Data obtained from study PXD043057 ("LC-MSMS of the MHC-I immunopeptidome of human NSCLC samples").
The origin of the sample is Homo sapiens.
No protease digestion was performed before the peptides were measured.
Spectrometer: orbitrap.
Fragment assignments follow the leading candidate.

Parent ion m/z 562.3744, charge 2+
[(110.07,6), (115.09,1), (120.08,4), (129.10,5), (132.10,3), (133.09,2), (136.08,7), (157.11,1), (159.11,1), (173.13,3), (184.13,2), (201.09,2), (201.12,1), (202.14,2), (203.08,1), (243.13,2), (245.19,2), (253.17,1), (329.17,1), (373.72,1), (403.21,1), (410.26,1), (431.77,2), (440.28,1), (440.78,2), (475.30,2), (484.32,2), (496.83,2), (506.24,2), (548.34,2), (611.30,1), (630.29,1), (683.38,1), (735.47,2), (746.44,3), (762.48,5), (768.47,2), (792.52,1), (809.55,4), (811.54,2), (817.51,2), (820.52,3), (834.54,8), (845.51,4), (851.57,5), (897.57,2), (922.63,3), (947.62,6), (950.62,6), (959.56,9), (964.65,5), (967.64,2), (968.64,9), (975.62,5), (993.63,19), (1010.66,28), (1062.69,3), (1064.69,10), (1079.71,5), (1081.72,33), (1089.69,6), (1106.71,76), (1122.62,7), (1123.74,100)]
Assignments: 132.10 [y1 +L] | 245.19 [y2 +L] | 811.54 [y7] | 967.64 [y8 +R] | 484.32 [y8++] | 440.28 [b7++] | 496.83 [b8++ +L] | 950.62 [y8-NH3] | 762.48 [b6-H2O] | 431.77 [b7-NH3++] | 975.62 [b8-NH3] | 1123.74 [p]
Interpretation: RRRLPTVLL, 0.90
Modified residues: none | Elemental formula: C50H94N18O11 | Mass error: -0.6 ppm | Share of listed intensity explained: 29% | Bond coverage: 4 of 8 | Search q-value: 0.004 | Protein's organism: Homo sapiens | Stretches of unproven order: R3-V7